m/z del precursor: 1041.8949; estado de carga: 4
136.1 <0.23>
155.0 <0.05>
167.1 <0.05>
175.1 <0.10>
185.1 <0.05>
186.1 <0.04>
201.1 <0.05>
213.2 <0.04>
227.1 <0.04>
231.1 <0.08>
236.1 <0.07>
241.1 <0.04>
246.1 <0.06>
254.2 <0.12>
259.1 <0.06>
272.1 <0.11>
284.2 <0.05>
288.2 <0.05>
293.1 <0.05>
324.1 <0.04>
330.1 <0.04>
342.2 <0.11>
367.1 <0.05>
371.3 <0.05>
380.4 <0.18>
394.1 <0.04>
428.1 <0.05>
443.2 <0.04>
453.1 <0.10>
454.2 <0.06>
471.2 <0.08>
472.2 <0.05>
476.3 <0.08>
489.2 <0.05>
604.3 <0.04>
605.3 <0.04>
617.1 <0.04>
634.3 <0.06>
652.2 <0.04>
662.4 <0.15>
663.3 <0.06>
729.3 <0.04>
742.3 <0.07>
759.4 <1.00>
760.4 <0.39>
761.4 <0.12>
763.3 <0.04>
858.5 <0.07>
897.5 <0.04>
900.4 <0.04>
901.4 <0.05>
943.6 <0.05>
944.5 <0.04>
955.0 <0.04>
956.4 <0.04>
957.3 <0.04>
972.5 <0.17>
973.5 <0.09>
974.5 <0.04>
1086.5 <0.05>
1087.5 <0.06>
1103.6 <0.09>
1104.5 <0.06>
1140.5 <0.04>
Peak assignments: none
Proposed peptide: not identified
Precursor neutral mass: 4163.550 Da

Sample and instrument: The analysed material came from Mus musculus. Note that the instrument was Orbitrap Fusion Lumos. Fragment masses are of low resolution, good to about 0.5 m/z.